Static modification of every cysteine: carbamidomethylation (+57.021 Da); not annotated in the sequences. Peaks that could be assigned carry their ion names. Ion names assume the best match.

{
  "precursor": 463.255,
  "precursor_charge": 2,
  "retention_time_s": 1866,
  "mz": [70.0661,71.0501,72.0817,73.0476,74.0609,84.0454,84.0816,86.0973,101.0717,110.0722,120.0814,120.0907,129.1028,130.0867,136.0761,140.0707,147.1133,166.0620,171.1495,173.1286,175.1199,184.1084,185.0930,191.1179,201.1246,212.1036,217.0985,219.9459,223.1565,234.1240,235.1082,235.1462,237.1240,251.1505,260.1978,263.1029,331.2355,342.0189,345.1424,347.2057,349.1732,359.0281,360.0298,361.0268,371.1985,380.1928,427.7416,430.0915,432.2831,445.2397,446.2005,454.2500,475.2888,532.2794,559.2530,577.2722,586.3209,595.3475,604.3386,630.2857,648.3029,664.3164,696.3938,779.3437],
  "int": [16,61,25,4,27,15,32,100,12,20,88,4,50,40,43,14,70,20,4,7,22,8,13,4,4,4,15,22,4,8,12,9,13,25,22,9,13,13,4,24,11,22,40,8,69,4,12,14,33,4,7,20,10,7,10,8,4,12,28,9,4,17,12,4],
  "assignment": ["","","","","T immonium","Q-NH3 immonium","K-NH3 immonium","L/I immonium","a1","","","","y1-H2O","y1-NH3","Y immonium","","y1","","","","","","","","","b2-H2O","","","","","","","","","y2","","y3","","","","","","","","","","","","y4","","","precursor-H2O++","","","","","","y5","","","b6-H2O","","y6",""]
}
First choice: QTTYTALK, probability 0.99
Modifications: none | Molecular formula: C41H68N10O14 | Matched intensity: 40% | Cleavages seen: 6 of 7

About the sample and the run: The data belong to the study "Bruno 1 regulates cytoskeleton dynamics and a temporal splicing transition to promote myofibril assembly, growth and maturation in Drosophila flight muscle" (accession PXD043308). The sample derives from Drosophila melanogaster. Sample details: material: flight muscle. For digestion, trypsin was used. Fragment spectra were generated by HCD and measured on Q Exactive HF.